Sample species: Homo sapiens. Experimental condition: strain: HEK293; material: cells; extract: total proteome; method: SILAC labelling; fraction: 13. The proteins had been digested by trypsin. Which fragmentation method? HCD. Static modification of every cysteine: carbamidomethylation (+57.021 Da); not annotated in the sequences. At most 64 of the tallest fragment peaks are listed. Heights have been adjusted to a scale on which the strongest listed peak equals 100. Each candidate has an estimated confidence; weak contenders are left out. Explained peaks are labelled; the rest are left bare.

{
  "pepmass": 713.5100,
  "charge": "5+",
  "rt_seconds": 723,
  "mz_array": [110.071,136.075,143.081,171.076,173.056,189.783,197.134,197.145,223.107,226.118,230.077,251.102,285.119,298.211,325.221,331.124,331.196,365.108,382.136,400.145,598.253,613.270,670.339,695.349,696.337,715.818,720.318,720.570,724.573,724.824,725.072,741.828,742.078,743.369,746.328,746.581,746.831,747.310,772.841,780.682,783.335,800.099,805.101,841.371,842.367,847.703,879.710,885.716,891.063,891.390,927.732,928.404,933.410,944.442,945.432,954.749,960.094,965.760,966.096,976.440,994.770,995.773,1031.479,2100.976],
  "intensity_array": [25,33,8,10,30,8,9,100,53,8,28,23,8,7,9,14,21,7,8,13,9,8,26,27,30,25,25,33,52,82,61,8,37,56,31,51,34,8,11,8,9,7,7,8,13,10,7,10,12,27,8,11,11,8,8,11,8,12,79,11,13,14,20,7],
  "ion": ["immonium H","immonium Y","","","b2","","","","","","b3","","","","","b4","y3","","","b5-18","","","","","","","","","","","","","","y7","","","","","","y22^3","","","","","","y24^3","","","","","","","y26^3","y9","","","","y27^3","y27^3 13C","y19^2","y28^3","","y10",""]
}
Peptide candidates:
1. DGGTSYSPQENSHNHSALHSSNSHSSNPSNNPSK with an M+1 precursor | 0.85
Theoretical neutral mass: 3561.5126 Da | Order not fixed by the main ion series: D1-G2, S5-Y6, Q9-E10, N11-S12, H13-H15, S16-H24, S26-N27, P28-N31, P32-K34